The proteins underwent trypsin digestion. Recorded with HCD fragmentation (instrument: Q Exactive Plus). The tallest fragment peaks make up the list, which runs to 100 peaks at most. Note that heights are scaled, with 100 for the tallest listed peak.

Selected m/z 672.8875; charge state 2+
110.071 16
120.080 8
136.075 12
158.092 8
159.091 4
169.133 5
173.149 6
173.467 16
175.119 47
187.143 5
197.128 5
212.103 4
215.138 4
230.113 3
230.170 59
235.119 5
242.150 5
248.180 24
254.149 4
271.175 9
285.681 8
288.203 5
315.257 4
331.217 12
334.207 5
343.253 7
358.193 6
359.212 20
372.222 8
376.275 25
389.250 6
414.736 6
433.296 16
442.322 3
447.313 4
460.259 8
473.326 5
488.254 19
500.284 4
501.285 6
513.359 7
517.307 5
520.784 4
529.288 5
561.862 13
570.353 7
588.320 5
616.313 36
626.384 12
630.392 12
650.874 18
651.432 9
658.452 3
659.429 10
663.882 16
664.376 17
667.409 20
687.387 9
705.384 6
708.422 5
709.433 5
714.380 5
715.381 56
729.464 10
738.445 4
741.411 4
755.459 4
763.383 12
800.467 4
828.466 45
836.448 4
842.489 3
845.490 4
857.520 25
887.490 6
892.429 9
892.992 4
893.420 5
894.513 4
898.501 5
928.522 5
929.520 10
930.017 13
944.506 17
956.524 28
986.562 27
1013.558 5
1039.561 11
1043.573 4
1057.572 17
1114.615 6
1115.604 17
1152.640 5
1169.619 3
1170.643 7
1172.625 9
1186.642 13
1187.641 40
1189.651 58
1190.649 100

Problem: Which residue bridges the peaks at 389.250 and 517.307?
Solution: The residue mass of glutamine (Q) is 128.059, which matches the gap of 128.057.

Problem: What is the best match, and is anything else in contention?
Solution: (tmt)-EEQVLQTLR
Estimated probability: 99%

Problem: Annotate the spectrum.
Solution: y(1) +R 175.119, y(2) +L 288.203, y(3) +T 389.250, y(4) +Q 517.307, y(5) +L 630.392, y(6) +V 729.464, y(7) +Q 857.520, y(8) +E 986.562, b(1) +(tmt)-E 359.212, b(2) +E 488.254, b(3) +Q 616.313, b(4) +V 715.381, b(5) +L 828.466, b(6) +Q 956.524, b(7) +T 1057.572, y(1)-NH3 158.092, y(2)-NH3 271.175, y(3)-NH3 372.222, y(4)-NH3 500.284, b(7)-H2O 1039.561, b(8)-H2O 1152.640, a(1) 331.217, a(2) 460.259, a(3) 588.320, a(4) 687.387, a(5) 800.467, a(6) 928.522, precursor-H2O++ 663.882, precursor-NH3++ 664.376, whole tag 230.170

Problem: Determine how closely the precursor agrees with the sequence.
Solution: Taking 672.8879 as the calculated m/z, the error equals -0.5 ppm.

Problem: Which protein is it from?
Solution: Metallo-beta-lactamase domain-containing protein (CTHT_0048770, G0SB38, Chaetomium thermophilum), residues 246 to 254.

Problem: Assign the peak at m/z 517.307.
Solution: The signal at m/z 517.307 is annotated y(4): the last 4 residues (QTLR), charge 1+.

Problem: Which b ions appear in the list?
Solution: b1, b2, b3, b4, b5, b6 and b7.